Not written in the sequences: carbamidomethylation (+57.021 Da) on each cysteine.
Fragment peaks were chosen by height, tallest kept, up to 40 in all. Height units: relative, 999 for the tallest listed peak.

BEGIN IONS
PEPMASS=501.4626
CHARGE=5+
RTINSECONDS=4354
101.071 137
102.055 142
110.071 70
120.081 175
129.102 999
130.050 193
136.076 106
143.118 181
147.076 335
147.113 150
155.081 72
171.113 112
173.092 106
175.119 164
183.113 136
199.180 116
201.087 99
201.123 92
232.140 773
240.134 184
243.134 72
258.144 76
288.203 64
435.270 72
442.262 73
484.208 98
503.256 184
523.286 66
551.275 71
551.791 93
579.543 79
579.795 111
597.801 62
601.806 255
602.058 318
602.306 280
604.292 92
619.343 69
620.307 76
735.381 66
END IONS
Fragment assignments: y1 147.08 | y5 604.29 | y19(3+) 735.38 | b2 171.11 | y1-17 130.05 | y2-17 258.14 | a2 143.12 | Q immonium 101.07 | E immonium 102.06
Sequence: VAEKLEALSVKEETKEDAEEKQ
Probability: 0.60
Runners-up: n/a
Precursor neutral mass: 2502.277 Da

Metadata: Sample: Homo sapiens. Recorded for this sample: strain: primary erythroid progenitor (CFU-E) cells; material: whole cell lysate; clinical group: healthy donor; treatment: unstimulated, growth factor deprived; method: label-free LC-MS/MS, Q Exactive. Ion dissociation was performed by HCD.